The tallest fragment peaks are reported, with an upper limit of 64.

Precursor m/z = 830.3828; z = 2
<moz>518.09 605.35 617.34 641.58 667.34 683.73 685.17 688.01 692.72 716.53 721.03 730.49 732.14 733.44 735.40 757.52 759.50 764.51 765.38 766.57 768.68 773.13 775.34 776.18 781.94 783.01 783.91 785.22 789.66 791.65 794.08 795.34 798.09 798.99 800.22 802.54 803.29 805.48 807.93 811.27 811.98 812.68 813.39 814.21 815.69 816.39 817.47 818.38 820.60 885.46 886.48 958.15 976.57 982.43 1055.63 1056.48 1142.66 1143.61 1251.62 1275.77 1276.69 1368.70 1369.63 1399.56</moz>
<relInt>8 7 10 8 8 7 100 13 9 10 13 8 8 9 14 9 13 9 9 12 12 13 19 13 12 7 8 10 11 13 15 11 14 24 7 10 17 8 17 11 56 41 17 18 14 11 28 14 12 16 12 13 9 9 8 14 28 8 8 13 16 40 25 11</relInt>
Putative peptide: M(diox)GAPESGLAEYLFDK (probable)
Theoretical neutral mass: 1658.7498 Da; Intensity explained: 28%; Backbone bonds with an ion: 5 of 14; Source protein: Ferritin heavy chain (FTH1, P02794); Residues: 159-173; Observed mass: 1658.751 Da; Order not shown by the fragments: M1-A3, P4-E5, G7-L8, A9-L12, F13-K15
Interpreted peaks: b5 (518.09) | b6 (605.35) | y5-H2O (667.34) | y12++ or y5 (685.17) | b8 (775.34) | y7 (885.46) | y9 (1055.63) | y10 (1142.66) | y10 isotope (1143.61) | b12 (1251.62) | y12 (1368.70) | y12 isotope (1369.63)

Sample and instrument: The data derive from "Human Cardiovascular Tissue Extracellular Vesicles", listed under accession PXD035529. Sample conditions: organism: Homo sapiens; material: carotid artery tissue extracellular vesicles. Digestion was done with trypsin. Instrument: Orbitrap Fusion Lumos, CID. Fragment tolerance: 0.5 m/z.